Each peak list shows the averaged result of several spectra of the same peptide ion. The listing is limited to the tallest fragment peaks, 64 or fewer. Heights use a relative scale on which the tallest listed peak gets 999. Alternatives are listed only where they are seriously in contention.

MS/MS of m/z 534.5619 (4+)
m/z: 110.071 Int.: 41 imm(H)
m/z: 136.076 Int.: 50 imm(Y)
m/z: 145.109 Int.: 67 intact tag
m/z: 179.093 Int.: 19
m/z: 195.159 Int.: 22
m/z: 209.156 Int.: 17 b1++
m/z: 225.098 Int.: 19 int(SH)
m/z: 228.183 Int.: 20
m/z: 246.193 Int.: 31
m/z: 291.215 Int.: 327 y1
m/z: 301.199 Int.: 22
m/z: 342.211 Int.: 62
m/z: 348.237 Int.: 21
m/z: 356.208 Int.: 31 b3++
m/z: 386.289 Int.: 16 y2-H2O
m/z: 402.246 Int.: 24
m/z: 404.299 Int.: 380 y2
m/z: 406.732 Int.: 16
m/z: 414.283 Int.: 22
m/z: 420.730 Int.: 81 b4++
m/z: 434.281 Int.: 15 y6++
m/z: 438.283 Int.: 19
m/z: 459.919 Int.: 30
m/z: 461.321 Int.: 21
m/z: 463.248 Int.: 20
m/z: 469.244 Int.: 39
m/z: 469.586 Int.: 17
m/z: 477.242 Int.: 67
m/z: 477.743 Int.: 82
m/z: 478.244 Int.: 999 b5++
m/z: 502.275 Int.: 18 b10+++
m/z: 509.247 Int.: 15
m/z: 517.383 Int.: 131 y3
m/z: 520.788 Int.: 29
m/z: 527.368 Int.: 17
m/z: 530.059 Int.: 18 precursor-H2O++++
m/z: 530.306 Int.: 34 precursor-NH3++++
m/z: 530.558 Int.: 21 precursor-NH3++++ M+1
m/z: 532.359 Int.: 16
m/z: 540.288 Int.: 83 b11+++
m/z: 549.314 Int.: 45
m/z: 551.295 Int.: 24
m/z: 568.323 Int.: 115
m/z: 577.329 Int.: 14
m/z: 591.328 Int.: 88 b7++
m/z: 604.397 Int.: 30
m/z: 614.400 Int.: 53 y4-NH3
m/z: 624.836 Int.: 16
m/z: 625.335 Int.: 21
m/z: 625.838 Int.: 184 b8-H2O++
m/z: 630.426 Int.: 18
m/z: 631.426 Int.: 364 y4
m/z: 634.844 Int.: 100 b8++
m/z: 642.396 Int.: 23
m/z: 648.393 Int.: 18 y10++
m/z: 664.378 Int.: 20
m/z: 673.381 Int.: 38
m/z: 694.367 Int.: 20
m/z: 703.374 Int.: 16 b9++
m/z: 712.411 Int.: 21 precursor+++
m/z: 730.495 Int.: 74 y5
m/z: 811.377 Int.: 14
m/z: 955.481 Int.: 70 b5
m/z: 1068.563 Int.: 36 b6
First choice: (+144.10)-K(+144.10)MYEDILSHVNILK(+144.10)
Certainty: near certain
Calculated mass: 2134.2186 Da | Intensity explained: 77% | Cleavages seen: 12 of 13 | Residues the ladder does not order: M2-Y3

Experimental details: Origin (species): Plasmodium falciparum. Fragmented by HCD.